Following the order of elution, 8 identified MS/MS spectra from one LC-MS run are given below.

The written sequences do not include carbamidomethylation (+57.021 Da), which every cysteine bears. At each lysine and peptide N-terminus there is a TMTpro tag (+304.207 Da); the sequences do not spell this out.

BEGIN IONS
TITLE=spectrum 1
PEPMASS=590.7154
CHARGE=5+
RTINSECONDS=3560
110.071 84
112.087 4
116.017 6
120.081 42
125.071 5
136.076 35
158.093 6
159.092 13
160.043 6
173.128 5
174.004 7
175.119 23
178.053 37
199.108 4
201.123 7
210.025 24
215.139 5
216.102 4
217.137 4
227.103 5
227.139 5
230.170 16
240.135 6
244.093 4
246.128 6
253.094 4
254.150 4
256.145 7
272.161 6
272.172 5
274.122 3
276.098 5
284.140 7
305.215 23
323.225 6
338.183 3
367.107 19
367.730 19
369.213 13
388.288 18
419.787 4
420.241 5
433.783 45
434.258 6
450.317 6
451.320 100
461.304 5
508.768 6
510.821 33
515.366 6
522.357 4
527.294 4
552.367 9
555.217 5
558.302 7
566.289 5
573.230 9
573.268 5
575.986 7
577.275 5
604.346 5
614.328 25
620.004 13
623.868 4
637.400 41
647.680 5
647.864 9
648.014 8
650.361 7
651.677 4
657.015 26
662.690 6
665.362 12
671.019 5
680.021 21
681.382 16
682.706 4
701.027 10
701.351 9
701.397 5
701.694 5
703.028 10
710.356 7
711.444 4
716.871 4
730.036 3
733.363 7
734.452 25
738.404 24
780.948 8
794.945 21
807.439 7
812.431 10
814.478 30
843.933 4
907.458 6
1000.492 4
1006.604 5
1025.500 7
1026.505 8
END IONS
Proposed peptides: {"EKPGPEDNLHDQCSPWK": 0.99}
Peaks accounted for:
- immonium H, 110.071
- immonium W, 159.092
- int(PE-CO), 199.108
- int(PE), 227.103
- int(DQ), 244.093
- int(HD), 253.094
- int(PW-CO), 256.145
- int(PW), 284.140
- tag ion, 305.215
- y3(2+), 367.730
- b2(2+), 433.783
- b1, 434.258
- y1, 451.320
- b4(2+), 510.821
- b10(3+), 575.986
- b11(3+), 614.328
- b6(2+), 623.868
- y2, 637.400
- b12(3+), 657.015
- b7(2+), 681.382
- b13(3+), 710.356
- y3, 734.452
- b8(2+), 738.404
- b9(2+), 794.945

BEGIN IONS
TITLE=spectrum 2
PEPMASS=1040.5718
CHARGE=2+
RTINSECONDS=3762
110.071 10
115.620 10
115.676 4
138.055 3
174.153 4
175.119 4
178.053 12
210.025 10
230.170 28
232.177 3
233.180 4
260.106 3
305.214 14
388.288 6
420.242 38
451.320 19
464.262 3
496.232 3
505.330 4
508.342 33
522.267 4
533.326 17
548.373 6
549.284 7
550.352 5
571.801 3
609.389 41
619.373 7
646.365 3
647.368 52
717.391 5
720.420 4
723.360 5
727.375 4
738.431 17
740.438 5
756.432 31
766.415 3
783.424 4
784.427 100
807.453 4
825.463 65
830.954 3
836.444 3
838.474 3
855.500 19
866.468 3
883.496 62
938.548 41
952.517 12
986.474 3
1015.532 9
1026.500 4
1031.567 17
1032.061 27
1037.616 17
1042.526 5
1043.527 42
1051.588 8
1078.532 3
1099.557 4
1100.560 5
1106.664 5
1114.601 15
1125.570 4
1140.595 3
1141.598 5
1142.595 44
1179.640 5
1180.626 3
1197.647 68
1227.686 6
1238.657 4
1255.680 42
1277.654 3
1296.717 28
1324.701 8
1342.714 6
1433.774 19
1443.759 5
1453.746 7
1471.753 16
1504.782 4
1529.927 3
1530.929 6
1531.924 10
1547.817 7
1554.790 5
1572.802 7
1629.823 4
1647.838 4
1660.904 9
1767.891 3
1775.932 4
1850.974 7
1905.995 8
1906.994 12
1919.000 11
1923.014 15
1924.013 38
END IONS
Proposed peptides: {"DLNHVCVISETGK": 0.99}
Peaks accounted for:
- immonium H, 110.071
- int(VC), 260.106
- tag ion, 305.214
- b1, 420.242
- y1, 451.320
- int(LNHV), 464.262
- int(HVCV), 496.232
- a2, 505.330
- y2, 508.342
- b6(2+), 522.267
- b2, 533.326
- b7(2+), 571.801
- y3, 609.389
- a3, 619.373
- b3, 647.368
- y10(2+), 717.391
- y4-H2O, 720.420
- b10-H2O(2+), 727.375
- y4, 738.431
- a4, 756.432
- b4-H2O, 766.415
- b4, 784.427
- y5-H2O, 807.453
- y5, 825.463
- y12(2+), 830.954
- a5, 855.500
- b5-NH3, 866.468
- b5, 883.496
- y6, 938.548
- a6, 1015.532
- b6-NH3, 1026.500
- prec-H2O(2+), 1031.567
- prec-NH3(2+), 1032.061
- y7, 1037.616
- b6, 1043.527
- a7, 1114.601
- b7-NH3, 1125.570
- b7, 1142.595
- y8-H2O, 1179.640
- y8-NH3, 1180.626
- y8, 1197.647
- a8, 1227.686
- b8-NH3, 1238.657
- b8, 1255.680
- y9, 1296.717
- b9-H2O, 1324.701
- b9, 1342.714
- y10, 1433.774
- a10, 1443.759
- b10-H2O, 1453.746
- b10, 1471.753
- y11, 1547.817
- b11-H2O, 1554.790
- b11, 1572.802
- b12, 1629.823
- y12, 1660.904

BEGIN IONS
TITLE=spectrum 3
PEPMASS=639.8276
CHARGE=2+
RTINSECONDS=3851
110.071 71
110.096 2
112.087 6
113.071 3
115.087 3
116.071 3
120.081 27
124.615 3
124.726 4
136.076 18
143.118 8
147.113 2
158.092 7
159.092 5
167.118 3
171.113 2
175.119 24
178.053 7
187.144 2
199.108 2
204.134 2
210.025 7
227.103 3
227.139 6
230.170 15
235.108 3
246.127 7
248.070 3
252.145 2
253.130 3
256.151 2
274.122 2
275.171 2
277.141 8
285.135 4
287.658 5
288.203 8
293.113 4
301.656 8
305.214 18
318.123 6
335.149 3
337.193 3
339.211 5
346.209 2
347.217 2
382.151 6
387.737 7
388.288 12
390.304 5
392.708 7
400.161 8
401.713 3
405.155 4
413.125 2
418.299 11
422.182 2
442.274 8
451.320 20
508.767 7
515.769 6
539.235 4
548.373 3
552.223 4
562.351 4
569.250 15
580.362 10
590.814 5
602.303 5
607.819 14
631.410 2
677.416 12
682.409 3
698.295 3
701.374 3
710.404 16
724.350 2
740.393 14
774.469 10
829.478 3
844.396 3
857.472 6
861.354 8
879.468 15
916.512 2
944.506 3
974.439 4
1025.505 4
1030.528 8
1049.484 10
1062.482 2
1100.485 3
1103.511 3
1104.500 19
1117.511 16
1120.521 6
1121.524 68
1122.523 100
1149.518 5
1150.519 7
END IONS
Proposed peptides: {"LYEFSCR": 0.99}
Peaks accounted for:
- immonium R-NH3, 112.087
- immonium F, 120.081
- immonium Y, 136.076
- y1-NH3, 158.092
- y1, 175.119
- tag ion, 305.214
- y2-NH3, 318.123
- y2, 335.149
- a1, 390.304
- y3-NH3, 405.155
- b1, 418.299
- y3, 422.182
- y4-NH3, 552.223
- y4, 569.250
- a3, 682.409
- y5, 698.295
- b3, 710.404
- a4, 829.478
- b4, 857.472
- y6, 861.354
- a5, 916.512
- b5, 944.506
Another precursor seems to contribute: HCVTLDLPPEK (3+), giving y1 451.320, y2 580.362, b2 602.303, y3 677.416, b3 701.374, y4 774.469, b6 1030.528

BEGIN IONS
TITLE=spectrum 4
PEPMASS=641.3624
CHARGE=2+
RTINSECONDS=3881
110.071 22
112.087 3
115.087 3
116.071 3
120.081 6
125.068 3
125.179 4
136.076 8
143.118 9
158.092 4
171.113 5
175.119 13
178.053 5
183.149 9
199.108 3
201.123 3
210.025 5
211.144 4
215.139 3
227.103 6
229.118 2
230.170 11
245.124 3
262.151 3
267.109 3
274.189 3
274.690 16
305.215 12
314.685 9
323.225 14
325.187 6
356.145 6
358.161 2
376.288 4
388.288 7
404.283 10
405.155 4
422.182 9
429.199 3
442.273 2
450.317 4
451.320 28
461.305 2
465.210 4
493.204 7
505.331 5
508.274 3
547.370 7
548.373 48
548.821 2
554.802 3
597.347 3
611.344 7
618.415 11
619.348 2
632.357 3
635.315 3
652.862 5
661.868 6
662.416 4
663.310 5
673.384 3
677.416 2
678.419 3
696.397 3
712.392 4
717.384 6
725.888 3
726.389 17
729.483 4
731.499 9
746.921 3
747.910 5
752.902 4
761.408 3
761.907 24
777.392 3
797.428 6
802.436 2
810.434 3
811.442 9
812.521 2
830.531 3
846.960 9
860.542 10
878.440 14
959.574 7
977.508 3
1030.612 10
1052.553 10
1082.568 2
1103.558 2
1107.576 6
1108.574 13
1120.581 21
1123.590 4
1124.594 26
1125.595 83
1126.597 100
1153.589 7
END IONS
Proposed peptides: {"VTLLECSR": 0.90}
Peaks accounted for:
- immonium R-NH3, 112.087
- y1-NH3, 158.092
- y1, 175.119
- y2-NH3, 245.124
- y2, 262.151
- y4-H2O(2+), 267.109
- tag ion, 305.215
- a1, 376.288
- b1, 404.283
- y3-NH3, 405.155
- y3, 422.182
- b2, 505.331
- b3, 618.415
- prec-H2O(2+), 632.357
- b4, 731.499
- y6, 777.392
- b5, 860.542
- y7, 878.440

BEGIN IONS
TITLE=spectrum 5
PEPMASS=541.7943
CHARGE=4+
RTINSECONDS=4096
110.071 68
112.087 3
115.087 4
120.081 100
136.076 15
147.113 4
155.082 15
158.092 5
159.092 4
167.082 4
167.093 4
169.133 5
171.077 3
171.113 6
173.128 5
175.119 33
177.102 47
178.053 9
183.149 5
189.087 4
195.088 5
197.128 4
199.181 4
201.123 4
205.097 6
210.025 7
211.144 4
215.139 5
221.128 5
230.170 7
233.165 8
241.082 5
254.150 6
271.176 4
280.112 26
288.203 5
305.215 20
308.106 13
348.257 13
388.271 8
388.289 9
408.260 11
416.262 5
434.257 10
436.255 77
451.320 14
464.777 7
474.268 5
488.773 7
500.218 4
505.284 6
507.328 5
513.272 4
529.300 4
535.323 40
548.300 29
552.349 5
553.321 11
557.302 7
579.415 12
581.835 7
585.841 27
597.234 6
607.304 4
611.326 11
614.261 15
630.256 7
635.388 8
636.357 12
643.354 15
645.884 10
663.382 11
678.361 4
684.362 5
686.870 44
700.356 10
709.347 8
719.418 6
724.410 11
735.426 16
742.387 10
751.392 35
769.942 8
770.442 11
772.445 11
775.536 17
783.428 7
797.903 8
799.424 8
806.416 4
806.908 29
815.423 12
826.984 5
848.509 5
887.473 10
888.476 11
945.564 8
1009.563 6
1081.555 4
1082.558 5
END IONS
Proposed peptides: {"MVQESDLERHVTFLR": 0.99}
Peaks accounted for:
- immonium H, 110.071
- immonium R-NH3, 112.087
- immonium F, 120.081
- y1-NH3, 158.092
- int(VT-CO), 173.128
- y1, 175.119
- int(VT), 201.123
- y2-NH3, 271.176
- y2, 288.203
- tag ion, 305.215
- a1, 408.260
- b1, 436.255
- y7(2+), 464.777
- a2, 507.328
- y8(2+), 529.300
- b2, 535.323
- y9(2+), 585.841
- y5, 635.388
- y10(2+), 643.354
- b3, 663.382
- y11-NH3(2+), 678.361
- y11(2+), 686.870
- y12-H2O(2+), 742.387
- y12(2+), 751.392
- y6, 772.445
- b11-NH3(2+), 806.416
- y13-NH3(2+), 806.908
- y13(2+), 815.423

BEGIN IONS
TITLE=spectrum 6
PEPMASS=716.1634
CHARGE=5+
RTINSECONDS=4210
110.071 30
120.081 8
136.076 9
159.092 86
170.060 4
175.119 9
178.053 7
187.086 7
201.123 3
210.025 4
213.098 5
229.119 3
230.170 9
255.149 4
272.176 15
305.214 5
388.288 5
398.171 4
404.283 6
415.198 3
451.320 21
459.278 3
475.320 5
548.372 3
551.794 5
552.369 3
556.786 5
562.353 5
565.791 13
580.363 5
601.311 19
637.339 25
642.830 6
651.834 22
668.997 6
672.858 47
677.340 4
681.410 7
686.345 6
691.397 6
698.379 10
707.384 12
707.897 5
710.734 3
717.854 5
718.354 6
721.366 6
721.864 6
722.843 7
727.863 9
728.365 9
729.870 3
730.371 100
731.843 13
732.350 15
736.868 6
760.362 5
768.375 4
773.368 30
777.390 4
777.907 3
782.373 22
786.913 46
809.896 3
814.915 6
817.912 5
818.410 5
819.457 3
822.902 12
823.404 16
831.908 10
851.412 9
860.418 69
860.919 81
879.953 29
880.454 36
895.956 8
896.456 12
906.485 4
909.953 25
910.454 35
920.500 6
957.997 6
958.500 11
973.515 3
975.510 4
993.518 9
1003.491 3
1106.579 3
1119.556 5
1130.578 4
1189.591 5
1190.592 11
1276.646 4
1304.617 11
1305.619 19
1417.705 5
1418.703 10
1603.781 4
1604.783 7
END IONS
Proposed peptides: {"VASEQSSHATCTVGVWIDAGSRYETEK": 0.99}
Peaks accounted for:
- immonium H, 110.071
- immonium Y, 136.076
- immonium W, 159.092
- int(TV), 201.123
- int(ID), 229.119
- tag ion, 305.214
- b1, 404.283
- int(WID), 415.198
- y1, 451.320
- b2, 475.320
- b8-H2O(2+), 556.786
- b3, 562.353
- b8(2+), 565.791
- y2, 580.363
- b9(2+), 601.311
- y8(2+), 637.339
- b10-H2O(2+), 642.830
- b10(2+), 651.834
- y9(2+), 672.858
- y3, 681.410
- b4, 691.397
- y10-H2O(2+), 721.366
- y10-NH3(2+), 721.864
- b11-H2O(2+), 722.843
- y10(2+), 730.371
- b11(2+), 731.843
- b11(2+) M+1, 732.350
- b12-H2O(2+), 773.368
- y11-H2O(2+), 777.907
- b12(2+), 782.373
- y11(2+), 786.913
- b5, 819.457
- b13-H2O(2+), 822.902
- b13-H2O(2+) M+1, 823.404
- b13(2+), 831.908
- b14-H2O(2+), 851.412
- b14(2+), 860.418
- b14(2+) M+1, 860.919
- y12(2+), 879.953
- y12(2+) M+1, 880.454
- b6, 906.485
- b15(2+), 909.953
- b15(2+) M+1, 910.454
- y14(2+), 957.997
- y14(2+) M+1, 958.500
- y5, 973.515
- b7-H2O, 975.510
- b7, 993.518
- b8, 1130.578

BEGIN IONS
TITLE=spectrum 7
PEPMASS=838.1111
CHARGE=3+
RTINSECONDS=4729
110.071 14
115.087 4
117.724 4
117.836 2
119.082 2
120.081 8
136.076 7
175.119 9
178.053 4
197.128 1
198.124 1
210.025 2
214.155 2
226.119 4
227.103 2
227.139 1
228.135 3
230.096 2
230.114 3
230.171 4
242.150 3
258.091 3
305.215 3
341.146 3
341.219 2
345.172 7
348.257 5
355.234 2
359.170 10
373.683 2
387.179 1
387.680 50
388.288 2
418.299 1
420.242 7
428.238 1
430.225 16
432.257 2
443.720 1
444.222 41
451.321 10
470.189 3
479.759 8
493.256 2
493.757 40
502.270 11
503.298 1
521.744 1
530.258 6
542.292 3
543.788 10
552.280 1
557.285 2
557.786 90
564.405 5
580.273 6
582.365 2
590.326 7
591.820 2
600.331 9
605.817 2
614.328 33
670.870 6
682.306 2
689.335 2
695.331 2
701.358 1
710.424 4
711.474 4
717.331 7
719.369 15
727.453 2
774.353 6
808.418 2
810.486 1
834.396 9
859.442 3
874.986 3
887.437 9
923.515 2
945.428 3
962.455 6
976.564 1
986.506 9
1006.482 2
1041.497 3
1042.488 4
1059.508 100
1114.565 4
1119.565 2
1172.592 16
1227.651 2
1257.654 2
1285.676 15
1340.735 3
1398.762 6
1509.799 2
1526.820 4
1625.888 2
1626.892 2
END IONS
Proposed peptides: {"DCHGLVQILIPQDESAASVR": 0.99}
Peaks accounted for:
- immonium H, 110.071
- y1, 175.119
- int(PQ-CO), 198.124
- int(QI-CO), 214.155
- int(PQ), 226.119
- int(VQ), 228.135
- int(SAA), 230.114
- int(QI), 242.150
- tag ion, 305.215
- int(PQD), 341.146
- int(LVQ), 341.219
- int(QIL), 355.234
- b3(2+), 359.170
- b4(2+), 387.680
- b1, 420.242
- y4, 432.257
- b5(2+), 444.222
- int(PQDE), 470.189
- b6(2+), 493.757
- y5, 503.298
- y10-NH3(2+), 521.744
- y10(2+), 530.258
- a2, 552.280
- b7(2+), 557.786
- b2, 580.273
- y6, 590.326
- b8-NH3(2+), 605.817
- b8(2+), 614.328
- b9(2+), 670.870
- a3, 689.335
- y7-H2O, 701.358
- b3, 717.331
- y7, 719.369
- b4, 774.353
- y8, 834.396
- a5, 859.442
- b5, 887.437
- y9-NH3, 945.428
- y9, 962.455
- b6, 986.506
- y10-H2O, 1041.497
- y10-NH3, 1042.488
- y10, 1059.508
- b7, 1114.565
- y11, 1172.592
- b8, 1227.651
- y12, 1285.676
- b9, 1340.735
- y13, 1398.762
- y14-NH3, 1509.799
- y14, 1526.820
- y15, 1625.888
- y15 M+1, 1626.892

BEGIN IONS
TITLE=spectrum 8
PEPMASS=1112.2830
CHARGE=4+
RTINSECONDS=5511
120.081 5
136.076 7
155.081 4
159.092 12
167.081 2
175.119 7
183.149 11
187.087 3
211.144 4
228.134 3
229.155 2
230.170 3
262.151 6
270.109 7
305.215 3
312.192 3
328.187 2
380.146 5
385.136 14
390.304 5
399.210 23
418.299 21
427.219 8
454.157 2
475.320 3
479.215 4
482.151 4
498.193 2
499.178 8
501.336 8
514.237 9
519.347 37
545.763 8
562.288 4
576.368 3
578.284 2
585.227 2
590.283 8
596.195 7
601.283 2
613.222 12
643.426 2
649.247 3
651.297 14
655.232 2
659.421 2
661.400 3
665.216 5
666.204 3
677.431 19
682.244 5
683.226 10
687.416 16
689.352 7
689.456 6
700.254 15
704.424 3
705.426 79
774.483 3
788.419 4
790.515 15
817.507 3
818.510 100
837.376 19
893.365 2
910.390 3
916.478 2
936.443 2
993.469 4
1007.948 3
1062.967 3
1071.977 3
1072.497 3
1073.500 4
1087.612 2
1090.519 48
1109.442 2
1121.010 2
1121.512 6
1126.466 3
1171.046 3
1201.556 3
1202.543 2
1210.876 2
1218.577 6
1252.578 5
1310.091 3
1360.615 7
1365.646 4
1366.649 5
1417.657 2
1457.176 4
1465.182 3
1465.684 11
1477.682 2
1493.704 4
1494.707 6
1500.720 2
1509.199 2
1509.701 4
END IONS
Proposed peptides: {"LTWIPGDDNNSPITDYVVQFEEDQFQPGVWHDHSR": 0.99}
Peaks accounted for:
- immonium F, 120.081
- immonium Y, 136.076
- int(PG), 155.081
- immonium W, 159.092
- y1, 175.119
- int(IP-CO), 183.149
- int(IP), 211.144
- int(VQ), 228.134
- y2, 262.151
- int(PGD), 270.109
- tag ion, 305.215
- int(PIT), 312.192
- int(TDY), 380.146
- int(PGDD), 385.136
- a1, 390.304
- y3, 399.210
- b1, 418.299
- int(PITD), 427.219
- int(TDYV), 479.215
- int(PGDDN), 499.178
- b2-H2O, 501.336
- y4, 514.237
- b2, 519.347
- y9(2+), 545.763
- int(PITDY), 590.283
- y10-NH3(2+), 601.283
- int(PGDDNN), 613.222
- y5, 651.297
- a3, 677.431
- b3-H2O, 687.416
- int(PITDYV), 689.352
- b3, 705.426
- a4, 790.515
- b4, 818.510
- y6, 837.376
- y7, 936.443
- y8, 993.469
- y17-NH3(2+), 1062.967
- y9-NH3, 1073.500
- b7, 1087.612
- y9, 1090.519
- y18(2+), 1121.010
- y10-NH3, 1201.556
- y10, 1218.577
- y11, 1365.646
- y11 M+1, 1366.649
- y24(2+), 1465.182
- y12, 1493.704
- y12 M+1, 1494.707
- b11-NH3, 1500.720

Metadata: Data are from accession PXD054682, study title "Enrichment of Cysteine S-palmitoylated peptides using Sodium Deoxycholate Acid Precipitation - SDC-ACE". Species in the dataset: Acyrthosiphon pisum and Mus musculus. The sample: material: tissue membrane protein fraction (pooled TMT mix of six tissues); tmt channels: kidney, heart, brain, liver, brown adipose tissue, white adipose tissue (2 replicates each), tissue mixture; extract: SDC-ACE enriched de-palmitoylated peptides; method: TMTpro labelling, high pH RP fractionation, Orbitrap Exploris 480, HCD; fraction: high pH fraction 05. Digested with trypsin. The experiment used HCD for fragmentation.